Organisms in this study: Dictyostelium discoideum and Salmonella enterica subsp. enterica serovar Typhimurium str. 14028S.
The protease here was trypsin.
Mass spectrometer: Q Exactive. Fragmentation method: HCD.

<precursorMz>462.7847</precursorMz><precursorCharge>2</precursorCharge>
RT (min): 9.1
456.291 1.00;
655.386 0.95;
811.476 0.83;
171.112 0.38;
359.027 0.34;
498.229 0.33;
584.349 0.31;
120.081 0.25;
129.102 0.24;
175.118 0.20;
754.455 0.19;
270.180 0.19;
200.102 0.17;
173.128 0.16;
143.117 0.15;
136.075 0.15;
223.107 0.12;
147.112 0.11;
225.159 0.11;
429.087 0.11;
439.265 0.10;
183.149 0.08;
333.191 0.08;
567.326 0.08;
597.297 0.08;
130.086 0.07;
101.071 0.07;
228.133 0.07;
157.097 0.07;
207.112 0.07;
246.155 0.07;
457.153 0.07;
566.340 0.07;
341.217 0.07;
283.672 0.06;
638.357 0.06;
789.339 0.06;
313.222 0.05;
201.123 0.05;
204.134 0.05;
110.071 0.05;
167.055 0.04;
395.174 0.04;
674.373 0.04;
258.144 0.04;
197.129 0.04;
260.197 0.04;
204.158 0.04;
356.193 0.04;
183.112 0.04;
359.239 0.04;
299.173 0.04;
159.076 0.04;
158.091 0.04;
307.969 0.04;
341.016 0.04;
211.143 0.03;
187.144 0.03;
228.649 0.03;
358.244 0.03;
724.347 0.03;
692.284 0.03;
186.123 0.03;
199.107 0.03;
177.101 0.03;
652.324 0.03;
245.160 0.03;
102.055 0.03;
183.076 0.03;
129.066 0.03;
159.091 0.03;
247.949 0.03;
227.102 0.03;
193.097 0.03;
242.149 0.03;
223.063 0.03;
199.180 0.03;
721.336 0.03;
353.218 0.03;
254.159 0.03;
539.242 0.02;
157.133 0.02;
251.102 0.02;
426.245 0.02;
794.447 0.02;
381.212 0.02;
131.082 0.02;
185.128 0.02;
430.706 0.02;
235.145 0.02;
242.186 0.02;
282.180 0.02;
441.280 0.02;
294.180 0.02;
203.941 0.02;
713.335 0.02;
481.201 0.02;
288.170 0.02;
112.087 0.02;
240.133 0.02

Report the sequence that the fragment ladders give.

Neutral mass 923.555 Da (precursor m/z 462.7847, 2+).

We read the y series from the C-terminus, starting from water plus a proton (19.018):
y1 175.118: +156.100 = R
y2 246.155: +71.037 = A
y3 359.239: +113.084 = L/I
y4 456.291: +97.052 = P
y5 584.349: +128.058 = Q
y6 655.386: +71.037 = A
y7 754.455: +99.069 = V
y8 811.476: +57.021 = G
From the last y ion to the intact peptide (MH+): 113.09 = L/I

Stepping through the b ions from the N-terminus, beginning from a proton (1.007):
b2 171.112: +170.105 = a gap that could be A + V, or G + L/I
b3 270.180: +99.068 = V
b4 341.217: +71.037 = A

The assignment is IGVAQPIAR, and calculation gives its mass as 923.555 Da. The steps do not tell L from I, so the letters chosen there are not shown by the ladders.

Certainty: confident
Identified fragments:
101.071	immonium Q
112.087	immonium R-NH3
129.102	int(GV-CO)
143.117	a2
157.097	int(GV)
157.133	int(IA-CO)
158.091	y1-NH3
171.112	b2
175.118	y1
183.149	int(PI-CO)
185.128	int(IA)
200.102	int(AQ)
211.143	int(PI)
228.133	int(GVA)
228.649	y4²⁺
242.186	a3
246.155	y2
270.180	b3
282.180	int(PIA)
299.173	int(VAQ)
313.222	a4
341.217	b4
356.193	int(GVAQ)
359.239	y3
439.265	y4-NH3
456.291	y4
567.326	y5-NH3
584.349	y5
638.357	y6-NH3
655.386	y6
754.455	y7
794.447	y8-NH3
811.476	y8